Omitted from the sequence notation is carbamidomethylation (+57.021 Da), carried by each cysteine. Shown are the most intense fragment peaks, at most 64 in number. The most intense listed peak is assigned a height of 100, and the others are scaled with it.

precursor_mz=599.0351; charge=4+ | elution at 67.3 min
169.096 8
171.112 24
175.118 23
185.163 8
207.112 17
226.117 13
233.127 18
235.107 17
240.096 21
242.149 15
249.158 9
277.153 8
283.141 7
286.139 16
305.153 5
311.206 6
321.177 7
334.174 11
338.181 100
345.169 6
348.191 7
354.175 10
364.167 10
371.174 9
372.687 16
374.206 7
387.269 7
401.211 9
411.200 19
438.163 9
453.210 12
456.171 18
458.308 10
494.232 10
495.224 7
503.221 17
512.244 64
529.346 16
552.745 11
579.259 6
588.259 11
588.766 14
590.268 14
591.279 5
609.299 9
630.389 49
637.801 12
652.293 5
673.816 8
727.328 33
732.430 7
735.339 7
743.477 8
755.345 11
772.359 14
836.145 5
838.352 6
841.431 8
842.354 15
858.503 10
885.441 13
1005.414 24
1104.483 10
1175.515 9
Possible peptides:
1. TPQGQPYLYAVAVYDHHDYR [near certain, 99%]
Mods: none | Molecular formula: C110H153N29O32 | Precursor mass error: -5.2 ppm | Share of listed intensity explained: 64% | Backbone bonds with an ion: 14 of 19 | Protein: Uncharacterized protein (NITMOv2_3826, A0A0K2GGX9) | Position in protein: 247-266 | Organism: Nitrospira moscoviensis | Order not fixed by the main ion series: T1-Q5, Y9-A10
Peak assignments:
171.112 → a2+
175.118 → y1+
207.112 → internal-YA-CO
226.117 → internal-PQ
235.107 → internal-YA
242.149 → internal-AVA
249.158 → internal-YL-CO
277.153 → internal-YL
283.141 → internal-PQG
334.174 → internal-YAV
338.181 → y2+
348.191 → internal-LYA
364.167 → y5++
374.206 → internal-PYL
411.200 → internal-PQGQ
453.210 → y3+
494.232 → b5-H2O+
495.224 → b5-NH3+
512.244 → b5+
552.745 → y8++
579.259 → y9-H2O++
588.259 → y9++
588.766 → y9++ isotope
590.268 → y4+
591.279 → b6-H2O+
609.299 → b6+
637.801 → y10++
727.328 → y5+
755.345 → b7-NH3+
772.359 → b7+
842.354 → y6+
885.441 → b8+
1005.414 → y7+
1104.483 → y8+
1175.515 → y9+

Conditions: The biological source of the sample is Nitrospira moscoviensis. Recorded for this sample: run type: fraction series; strain: M-1; genome: NZ_CP011801.1; material: cells; medium: NOB mineral salts medium with nitrite; setting: membrane bioreactor, steady state; extract: soluble protein fraction, high pH reversed-phase fractionated; fraction: high pH fraction 8. Proteins were subjected to digestion with trypsin. The instrument in this experiment was Q Exactive.